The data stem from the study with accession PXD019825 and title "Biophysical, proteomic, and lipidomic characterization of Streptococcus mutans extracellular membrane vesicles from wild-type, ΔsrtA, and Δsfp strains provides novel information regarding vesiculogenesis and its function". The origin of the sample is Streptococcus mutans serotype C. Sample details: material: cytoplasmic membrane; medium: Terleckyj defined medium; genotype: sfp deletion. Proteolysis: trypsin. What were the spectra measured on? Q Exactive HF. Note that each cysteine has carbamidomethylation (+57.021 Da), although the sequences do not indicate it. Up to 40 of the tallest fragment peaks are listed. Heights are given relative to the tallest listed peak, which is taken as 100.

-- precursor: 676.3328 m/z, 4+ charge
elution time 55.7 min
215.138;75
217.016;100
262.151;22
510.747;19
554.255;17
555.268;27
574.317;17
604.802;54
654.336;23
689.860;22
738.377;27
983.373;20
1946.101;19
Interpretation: RATADVAHDTAVVAYANDSEAAENLK 60%; anything else 40%
Measured neutral mass: 2701.302 Da
Ions assigned:
215.138;75 <unassigned>
217.016;100 <unassigned>
262.151;22 <unassigned>
510.747;19 <b(10)-H2O^2+>
554.255;17 <unassigned>
555.268;27 <b(11)^2+>
574.317;17 <y(5)>
604.802;54 <b(12)^2+>
654.336;23 <b(13)^2+>
689.860;22 <b(14)^2+>
738.377;27 <unassigned>
983.373;20 <unassigned>
1946.101;19 <unassigned>